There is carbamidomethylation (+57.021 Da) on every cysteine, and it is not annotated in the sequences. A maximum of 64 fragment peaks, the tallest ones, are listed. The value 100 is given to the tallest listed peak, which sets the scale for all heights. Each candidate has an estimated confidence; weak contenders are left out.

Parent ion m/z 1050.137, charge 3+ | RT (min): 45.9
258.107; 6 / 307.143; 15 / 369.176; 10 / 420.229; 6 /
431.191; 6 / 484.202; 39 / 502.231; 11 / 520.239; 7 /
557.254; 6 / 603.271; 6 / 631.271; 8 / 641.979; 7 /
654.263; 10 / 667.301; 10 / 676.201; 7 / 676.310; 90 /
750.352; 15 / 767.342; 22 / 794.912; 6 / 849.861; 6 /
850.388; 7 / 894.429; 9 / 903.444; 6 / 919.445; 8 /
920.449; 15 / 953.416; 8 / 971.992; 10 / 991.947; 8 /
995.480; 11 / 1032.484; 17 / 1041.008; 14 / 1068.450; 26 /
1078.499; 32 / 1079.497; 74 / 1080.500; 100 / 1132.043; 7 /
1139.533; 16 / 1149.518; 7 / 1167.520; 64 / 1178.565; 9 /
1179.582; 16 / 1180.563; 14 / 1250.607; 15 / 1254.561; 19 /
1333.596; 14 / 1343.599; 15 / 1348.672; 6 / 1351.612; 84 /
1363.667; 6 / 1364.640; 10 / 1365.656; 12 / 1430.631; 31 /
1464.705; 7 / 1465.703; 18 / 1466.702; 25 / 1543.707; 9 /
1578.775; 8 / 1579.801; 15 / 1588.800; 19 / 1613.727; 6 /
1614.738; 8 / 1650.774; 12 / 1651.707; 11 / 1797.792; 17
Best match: WDHSQIWDVPAAEDFPN[+0.9840]GSTGSSAATICK
Est. probability: 0.90
Intensity explained: 43%
Bond coverage: 12 of 28
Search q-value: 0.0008
Neutral mass: 3147.389 Da
Stretches of unproven order: W1-Q5, P10-F15, G18-S19, G21-T26, C28-K29
Annotation:
mz,ion
307.143,y2
420.229,y3
894.429,y9
995.480,y10
1139.533,y12
1254.561,y13
1351.612,y14
676.310,y14^2
654.263,b5
767.342,b6
953.416,b7
1068.450,b8
1167.520,b9
1797.792,b15
1333.596,y14-H2O
667.301,y14-H2O^2
1149.518,b9-H2O
369.176,internal PAAE
484.202,internal PAAED
631.271,internal PAAEDF

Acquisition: This sample is of Canis lupus lupus origin. Protease: trypsin. Measurements were performed with Q Exactive as the instrument.